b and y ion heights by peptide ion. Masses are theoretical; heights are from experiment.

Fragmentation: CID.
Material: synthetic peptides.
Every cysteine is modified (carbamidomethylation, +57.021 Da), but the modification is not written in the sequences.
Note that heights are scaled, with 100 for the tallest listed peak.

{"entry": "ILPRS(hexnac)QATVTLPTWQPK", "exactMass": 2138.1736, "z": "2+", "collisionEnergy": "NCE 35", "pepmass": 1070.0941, "masses": [969.536, 756.404, 1896.023, 970.536, 957.010, 1383.784, 1767.964, 558.303, 869.488, 1581.885, 948.515, 997.041, 1270.700], "heights": [100, 12, 9, 7, 5, 5, 3, 2, 2, 2, 1, 1, 1], "annotation": ["b(7)", "y(6)", "b(15)", "y(8)", "y(15)(2+)", "b(11)", "b(14)", "y(4)", "y(7)", "b(13)", "b(15)(2+)", "b(16)(2+)", "b(10)"]}

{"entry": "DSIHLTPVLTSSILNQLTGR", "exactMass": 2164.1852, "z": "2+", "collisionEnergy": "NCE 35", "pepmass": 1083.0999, "masses": [1498.859, 1599.906, 667.341, 925.528, 566.293, 1189.654, 453.209, 1025.586, 1302.738, 1712.990, 917.009, 801.458, 1001.574, 688.374, 976.546, 863.462, 982.070, 1088.606, 1477.826, 914.542, 539.301, 574.331, 1364.742, 1401.806, 1591.869, 446.272, 1164.626, 1833.012], "heights": [100, 38, 30, 23, 19, 15, 12, 12, 12, 11, 8, 7, 7, 6, 6, 5, 4, 4, 4, 3, 2, 2, 2, 2, 2, 1, 1, 1], "annotation": ["y(14)", "y(15)", "b(6)", "y(17)(2+)", "b(5)", "y(11)", "b(4)", "y(19)(2+)", "y(12)", "y(16)", "b(17)(2+)", "y(7)", "y(9)", "y(6)", "b(9)", "b(8)", "y(18)(2+)", "y(10)", "b(14)", "y(8)", "b(10)(2+)", "y(5)", "b(13)", "y(13)", "b(15)", "y(4)", "b(11)", "b(17)"]}

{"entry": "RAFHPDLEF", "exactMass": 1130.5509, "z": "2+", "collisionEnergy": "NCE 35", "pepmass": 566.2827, "masses": [483.743, 512.273, 620.293, 362.680, 419.222, 724.353, 837.437, 375.214, 408.213, 966.479, 295.129, 609.326, 757.352], "heights": [100, 47, 25, 22, 21, 8, 7, 3, 2, 2, 1, 1, 1], "annotation": ["b(8)(2+)", "b(4)", "y(5)", "b(6)(2+)", "b(7)(2+)", "b(6)", "b(7)", "b(3)", "y(3)", "b(8)", "y(2)", "b(5)", "y(6)"]}

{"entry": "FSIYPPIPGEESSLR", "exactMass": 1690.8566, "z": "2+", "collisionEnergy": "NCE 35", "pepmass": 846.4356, "masses": [591.310, 1181.616, 874.427, 818.445, 672.843, 1084.563, 511.255, 348.192, 1344.679, 608.308, 437.717, 729.385], "heights": [100, 68, 34, 23, 14, 9, 7, 3, 3, 2, 1, 1], "annotation": ["y(5)", "y(11)", "y(8)", "b(7)", "y(12)(2+)", "y(10)", "b(4)", "b(3)", "y(12)", "b(5)", "y(8)(2+)", "y(13)(2+)"]}

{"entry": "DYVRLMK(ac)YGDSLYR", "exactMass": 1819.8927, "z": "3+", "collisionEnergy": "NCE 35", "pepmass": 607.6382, "masses": [474.752, 556.284, 710.347, 771.909, 584.795, 873.410, 653.325, 685.824, 437.209, 522.261, 948.497, 538.298, 451.266, 778.392, 338.182, 642.308, 722.374, 587.782, 279.098, 742.366, 823.898, 644.324, 389.699, 1043.516, 534.267, 647.351, 226.137, 355.677, 378.166, 175.119, 324.179, 853.440, 1111.560, 267.637, 327.166], "heights": [100, 70, 58, 55, 39, 39, 35, 30, 23, 21, 21, 19, 18, 18, 17, 17, 15, 13, 11, 11, 9, 8, 7, 7, 5, 4, 3, 3, 3, 2, 2, 2, 2, 1, 1], "annotation": ["b(7)(2+)", "b(8)(2+)", "y(6)", "y(12)(2+)", "b(9)(2+)", "y(7)", "y(5)", "b(11)(2+)", "y(7)(2+)", "y(8)(2+)", "b(7)", "y(4)", "y(3)", "b(6)", "y(2)", "b(10)(2+)", "y(11)(2+)", "y(9)(2+)", "b(2)", "b(12)(2+)", "b(13)(2+)", "y(10)(2+)", "b(6)(2+)", "y(8)", "b(4)", "b(5)", "y(3)(2+)", "y(6)(2+)", "b(3)", "y(1)", "b(5)(2+)", "y(13)(2+)", "b(8)", "b(4)(2+)", "y(5)(2+)"]}

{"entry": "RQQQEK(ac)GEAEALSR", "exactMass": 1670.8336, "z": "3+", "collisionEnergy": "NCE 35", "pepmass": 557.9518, "masses": [549.270, 705.852, 513.752, 575.315, 420.720, 646.352, 446.272, 541.284, 613.792, 649.310, 832.416, 262.151, 375.235, 749.368, 775.394, 413.226, 501.764, 840.432, 416.712, 188.121, 449.230, 670.327, 630.315, 566.286, 323.680, 175.119, 285.167, 897.454, 1026.496, 335.667, 1002.521, 388.201, 758.374, 1097.533, 271.146, 1131.564], "heights": [100, 99, 88, 56, 53, 52, 50, 48, 46, 45, 44, 36, 28, 28, 17, 15, 15, 14, 12, 10, 10, 10, 9, 7, 5, 4, 4, 4, 4, 3, 3, 2, 2, 2, 1, 1], "annotation": ["b(9)(2+)", "b(12)(2+)", "b(8)(2+)", "y(5)", "b(6)(2+)", "y(6)", "y(4)", "b(4)", "b(10)(2+)", "b(11)(2+)", "y(8)", "y(2)", "y(3)", "b(13)(2+)", "y(7)", "b(3)", "y(9)(2+)", "b(6)", "y(8)(2+)", "y(3)(2+)", "b(7)(2+)", "b(5)", "y(11)(2+)", "y(10)(2+)", "y(6)(2+)", "y(1)", "b(2)", "b(7)", "b(8)", "b(5)(2+)", "y(9)", "y(7)(2+)", "y(13)(2+)", "b(9)", "b(4)(2+)", "y(10)"]}

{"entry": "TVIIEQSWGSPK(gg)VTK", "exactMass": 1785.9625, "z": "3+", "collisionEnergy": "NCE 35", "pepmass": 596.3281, "masses": [793.930, 737.388, 201.123, 680.846, 314.207, 830.473, 508.780, 552.296, 686.420, 343.713, 616.325, 773.452, 427.292, 771.425], "heights": [100, 24, 11, 9, 5, 4, 3, 3, 3, 2, 2, 2, 1, 1], "annotation": ["y(13)(2+)", "y(12)(2+)", "b(2)", "y(11)(2+)", "b(3)", "y(7)", "y(8)(2+)", "y(9)(2+)", "y(5)", "y(5)(2+)", "y(10)(2+)", "y(6)", "b(4)", "b(7)"]}

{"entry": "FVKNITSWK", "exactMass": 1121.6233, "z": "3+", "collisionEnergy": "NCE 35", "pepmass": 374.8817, "masses": [488.285, 438.751, 261.140, 521.272, 489.282, 420.224, 247.144, 301.687, 352.211, 245.145, 317.682, 602.366, 634.356, 147.113, 333.192, 210.616, 395.727], "heights": [100, 85, 58, 44, 32, 30, 22, 21, 17, 10, 6, 6, 4, 3, 3, 2, 2], "annotation": ["y(8)(2+)", "y(7)(2+)", "y(4)(2+)", "y(4)", "b(4)", "y(3)", "b(2)", "b(5)(2+)", "b(6)(2+)", "b(4)(2+)", "y(5)(2+)", "b(5)", "y(5)", "y(1)", "y(2)", "y(3)(2+)", "b(7)(2+)"]}